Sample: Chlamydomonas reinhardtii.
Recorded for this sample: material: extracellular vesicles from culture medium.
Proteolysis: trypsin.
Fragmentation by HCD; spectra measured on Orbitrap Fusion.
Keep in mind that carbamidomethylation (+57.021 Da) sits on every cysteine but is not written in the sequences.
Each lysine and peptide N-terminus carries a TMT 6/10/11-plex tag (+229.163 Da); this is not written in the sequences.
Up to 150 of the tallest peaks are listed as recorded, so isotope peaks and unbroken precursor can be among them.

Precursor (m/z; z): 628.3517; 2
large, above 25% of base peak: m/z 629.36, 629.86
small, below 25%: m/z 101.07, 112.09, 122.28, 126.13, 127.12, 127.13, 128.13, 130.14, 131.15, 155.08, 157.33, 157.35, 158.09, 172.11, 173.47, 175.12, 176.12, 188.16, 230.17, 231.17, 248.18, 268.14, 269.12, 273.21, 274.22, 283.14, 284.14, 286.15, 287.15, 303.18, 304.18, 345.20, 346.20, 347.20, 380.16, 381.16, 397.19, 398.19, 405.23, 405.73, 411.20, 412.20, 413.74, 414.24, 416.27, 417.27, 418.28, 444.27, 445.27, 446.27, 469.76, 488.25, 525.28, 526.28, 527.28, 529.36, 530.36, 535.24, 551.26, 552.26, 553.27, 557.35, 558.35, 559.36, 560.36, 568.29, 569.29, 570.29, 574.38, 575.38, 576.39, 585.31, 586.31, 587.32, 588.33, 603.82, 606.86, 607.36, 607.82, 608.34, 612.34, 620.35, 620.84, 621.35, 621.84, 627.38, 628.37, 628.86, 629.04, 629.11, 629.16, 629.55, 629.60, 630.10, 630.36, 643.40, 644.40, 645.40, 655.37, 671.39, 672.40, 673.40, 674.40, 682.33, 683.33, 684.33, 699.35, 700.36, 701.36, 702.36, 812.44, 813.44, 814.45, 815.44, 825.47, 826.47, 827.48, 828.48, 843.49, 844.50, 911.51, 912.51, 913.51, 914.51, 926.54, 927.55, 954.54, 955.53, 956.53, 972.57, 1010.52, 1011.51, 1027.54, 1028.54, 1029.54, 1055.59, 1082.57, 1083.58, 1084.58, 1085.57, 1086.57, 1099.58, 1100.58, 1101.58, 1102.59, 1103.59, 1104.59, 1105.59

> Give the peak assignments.
y1 = 175.12, y2 = 303.18, y4 = 488.25, y5 = 585.31, y6 = 699.35, y7 = 812.44, y8 = 911.51, b1 = 345.20, b2 = 444.27, b3 = 557.35, b4 = 671.39, b6 = 825.47, y1-NH3 = 158.09, y2-NH3 = 286.15, y5-NH3 = 568.29, y6-NH3 = 682.33, a2 = 416.27, a3 = 529.36, a4 = 643.40, internal-PGQ = 283.14, internal-PGQQ = 411.20, imm(Q) = 101.07, imm(R-NH3) = 112.09, intact tag = 230.17, reporter ion = 126.13, reporter ion = 127.12, reporter ion = 127.13, reporter ion = 128.13, reporter ion = 130.14, reporter ion = 131.15, y1 13C = 176.12, intact tag 13C = 231.17

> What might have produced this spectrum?
* DVLNPGQQR (prob. 99%)